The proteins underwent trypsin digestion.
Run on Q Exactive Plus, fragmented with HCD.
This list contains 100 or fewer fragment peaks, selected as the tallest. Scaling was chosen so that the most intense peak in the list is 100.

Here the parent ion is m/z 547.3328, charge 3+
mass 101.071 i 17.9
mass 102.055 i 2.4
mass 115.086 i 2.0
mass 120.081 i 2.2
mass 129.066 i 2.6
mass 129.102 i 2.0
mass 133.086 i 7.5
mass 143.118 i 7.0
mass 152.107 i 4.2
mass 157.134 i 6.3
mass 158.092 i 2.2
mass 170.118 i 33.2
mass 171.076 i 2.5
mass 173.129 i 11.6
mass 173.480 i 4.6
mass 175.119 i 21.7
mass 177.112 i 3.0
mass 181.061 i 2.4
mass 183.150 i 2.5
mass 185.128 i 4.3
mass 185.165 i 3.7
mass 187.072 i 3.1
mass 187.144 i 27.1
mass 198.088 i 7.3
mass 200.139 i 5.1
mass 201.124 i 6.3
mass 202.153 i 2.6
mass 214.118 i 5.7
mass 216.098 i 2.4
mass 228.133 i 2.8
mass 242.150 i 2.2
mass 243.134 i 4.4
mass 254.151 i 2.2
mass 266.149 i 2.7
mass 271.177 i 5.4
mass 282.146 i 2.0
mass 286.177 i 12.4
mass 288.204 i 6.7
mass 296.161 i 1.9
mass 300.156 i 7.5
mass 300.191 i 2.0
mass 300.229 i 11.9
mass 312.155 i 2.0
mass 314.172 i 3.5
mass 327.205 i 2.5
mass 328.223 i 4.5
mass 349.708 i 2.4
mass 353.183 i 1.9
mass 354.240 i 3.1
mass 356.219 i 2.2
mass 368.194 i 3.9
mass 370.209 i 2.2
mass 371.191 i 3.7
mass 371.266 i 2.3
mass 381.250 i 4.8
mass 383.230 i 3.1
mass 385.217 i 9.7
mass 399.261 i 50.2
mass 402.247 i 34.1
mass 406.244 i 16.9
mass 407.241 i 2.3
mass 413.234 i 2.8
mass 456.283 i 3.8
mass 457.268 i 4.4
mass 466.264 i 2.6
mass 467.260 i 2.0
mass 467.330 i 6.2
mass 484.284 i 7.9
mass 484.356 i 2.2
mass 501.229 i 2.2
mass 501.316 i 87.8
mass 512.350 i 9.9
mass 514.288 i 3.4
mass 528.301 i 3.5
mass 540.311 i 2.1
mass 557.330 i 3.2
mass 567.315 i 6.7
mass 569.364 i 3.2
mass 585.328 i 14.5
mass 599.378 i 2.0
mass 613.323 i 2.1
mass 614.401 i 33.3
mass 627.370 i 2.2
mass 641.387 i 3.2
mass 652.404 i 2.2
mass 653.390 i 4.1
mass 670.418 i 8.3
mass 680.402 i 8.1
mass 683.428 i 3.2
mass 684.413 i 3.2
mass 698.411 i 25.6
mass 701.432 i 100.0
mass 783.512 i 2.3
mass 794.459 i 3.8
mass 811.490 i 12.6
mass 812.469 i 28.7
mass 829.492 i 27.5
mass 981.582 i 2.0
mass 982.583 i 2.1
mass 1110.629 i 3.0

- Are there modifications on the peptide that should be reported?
  Modified: yes (hydroxyisobutyrylation on K3).

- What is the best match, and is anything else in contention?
  1) LAK(hib)IEGLQSLVNLR (high, 90%)

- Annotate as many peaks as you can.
  101.071	immonium Q
102.055	immonium E
157.134	a2
158.092	y1-NH3
173.129	SL-CO internal
175.119	y1
185.128	b2
187.072	EG internal
198.088	QS-H2O internal
200.139	NL-CO internal
201.124	SL internal
214.118	VN internal
216.098	QS internal
228.133	NL internal
242.150	LQ internal
243.134	IE internal
271.177	y2-NH3
282.146	IEG-H2O internal
286.177	AK(hib) internal
288.204	y2
300.156	IEG internal
300.191	SLV internal
300.229	K(hib)I-CO internal
327.205	LVN internal
328.223	K(hib)I internal
349.708	b6^2
371.266	a3
381.250	b3-H2O
385.217	y3-NH3
399.261	b3
402.247	y3
457.268	K(hib)IE internal
484.284	y4-NH3
501.316	y4
512.350	b4
514.288	K(hib)IEG internal
528.301	AK(hib)IE internal
614.401	y5
641.387	b5
670.418	a6
680.402	b6-H2O
683.428	y6-H2O
684.413	y6-NH3
698.411	b6
701.432	y6
794.459	b7-NH3
811.490	b7
812.469	y7-NH3
829.492	y7
981.582	y9-H2O
982.583	y9-H2O iso1
1110.629	y10-H2O

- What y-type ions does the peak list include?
  y1, y2, y3, y4, y5, y6 and y7.

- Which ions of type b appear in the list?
  b2, b3, b4, b5, b6 and b7.